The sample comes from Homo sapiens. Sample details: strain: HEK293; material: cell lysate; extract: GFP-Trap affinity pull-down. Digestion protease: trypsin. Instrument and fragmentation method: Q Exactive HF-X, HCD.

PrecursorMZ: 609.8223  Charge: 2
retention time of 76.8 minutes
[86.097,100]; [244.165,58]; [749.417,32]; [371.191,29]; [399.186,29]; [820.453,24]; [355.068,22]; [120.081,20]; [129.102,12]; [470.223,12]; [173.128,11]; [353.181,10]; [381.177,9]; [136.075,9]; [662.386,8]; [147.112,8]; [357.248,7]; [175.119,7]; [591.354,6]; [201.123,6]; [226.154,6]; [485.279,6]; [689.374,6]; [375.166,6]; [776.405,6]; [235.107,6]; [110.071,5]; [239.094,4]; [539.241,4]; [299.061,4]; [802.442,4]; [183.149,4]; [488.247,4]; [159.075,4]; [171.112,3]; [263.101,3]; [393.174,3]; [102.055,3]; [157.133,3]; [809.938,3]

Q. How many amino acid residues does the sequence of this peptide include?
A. A total of 12 residues.

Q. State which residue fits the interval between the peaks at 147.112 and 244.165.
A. Difference 97.053, in line with proline (P) (residue mass 97.053).

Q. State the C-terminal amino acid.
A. Residue: lysine (K).

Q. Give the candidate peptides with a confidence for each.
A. (pyro)-QSSLASASFLPK
Confidence: near certain
Next best: nothing close

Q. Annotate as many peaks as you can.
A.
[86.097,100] immonium L/I; [244.165,58] y2; [749.417,32] y7; [371.191,29] a4; [399.186,29] b4; [820.453,24] y8; [355.068,22] n/a; [120.081,20] immonium F; [129.102,12] y1-H2O; [470.223,12] b5; [173.128,11] int(SL-CO); [353.181,10] n/a; [381.177,9] b4-H2O; [136.075,9] n/a; [662.386,8] y6; [147.112,8] y1; [357.248,7] y3; [175.119,7] n/a; [591.354,6] y5; [201.123,6] int(SL); [226.154,6] y2-H2O; [485.279,6] n/a; [689.374,6] n/a; [375.166,6] n/a; [776.405,6] n/a; [235.107,6] int(SF); [110.071,5] n/a; [239.094,4] n/a; [539.241,4] b6-H2O; [299.061,4] n/a; [802.442,4] y8-H2O; [183.149,4] n/a; [488.247,4] n/a; [159.075,4] int(AS); [171.112,3] n/a; [263.101,3] n/a; [393.174,3] int(SASF); [102.055,3] n/a; [157.133,3] n/a; [809.938,3] n/a

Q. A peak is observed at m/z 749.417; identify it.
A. The ion y7 accounts for m/z 749.417: the last 7 residues (SASFLPK), charge 1+.

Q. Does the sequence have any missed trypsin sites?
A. Missed cleavages: none.

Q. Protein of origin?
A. WD repeat domain phosphoinositide-interacting protein 3 (WDR45B, Q5MNZ6), residues 267 to 278.

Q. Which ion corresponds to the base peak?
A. You are looking at immonium L/I at m/z 86.097, which corresponds to the immonium ion of leucine or isoleucine.